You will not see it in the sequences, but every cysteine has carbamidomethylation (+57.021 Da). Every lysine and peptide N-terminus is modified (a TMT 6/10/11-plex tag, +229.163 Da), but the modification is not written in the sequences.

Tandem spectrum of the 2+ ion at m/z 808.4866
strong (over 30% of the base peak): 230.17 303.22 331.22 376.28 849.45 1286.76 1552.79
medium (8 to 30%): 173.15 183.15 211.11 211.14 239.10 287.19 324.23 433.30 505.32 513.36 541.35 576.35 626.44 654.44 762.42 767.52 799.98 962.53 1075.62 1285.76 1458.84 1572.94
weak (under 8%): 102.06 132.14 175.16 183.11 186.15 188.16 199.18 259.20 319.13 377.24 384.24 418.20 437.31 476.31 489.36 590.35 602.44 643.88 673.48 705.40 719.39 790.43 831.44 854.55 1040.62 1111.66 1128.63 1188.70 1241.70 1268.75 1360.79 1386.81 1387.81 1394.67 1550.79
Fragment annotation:
y1	376.28
y2	505.32
y3	576.35
y4	705.40
y5	762.42
y6	849.45
y7	962.53
y8	1075.62
y9	1188.70
y10	1285.76
b1	331.22
b3	541.35
b4	654.44
b5	767.52
b6	854.55
b8	1040.62
b9	1111.66
y6-18	831.44
a1	303.22
a3	513.36
a4	626.44
int PL-28	183.15
int PL	211.14
int PLI	324.23
int PLII	437.31
immonium E	102.06
cleaved tag	230.17
Likeliest peptide: TPLIISGEAEK - 99%
Modifications: only the fixed ones; Theoretical neutral mass: 1614.9598 Da; Error: -0.7 ppm; Matched intensity: 65%; Bonds covered: 10 of 10; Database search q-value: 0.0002; From protein: Protein translocase subunit SecA 1 (secA1, Q99VM2); Residues: 225-235; Species: Staphylococcus aureus; Observed mass: 1614.959 Da; Order taken from the database: none

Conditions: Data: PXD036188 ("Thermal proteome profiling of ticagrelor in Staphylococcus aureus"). The analysed material came from Staphylococcus aureus. Recorded for this sample: tmt mix: ticagrelor doses and temperatures (2D thermal proteome profiling). Protein digestion was performed with trypsin. MS instrument: Q Exactive.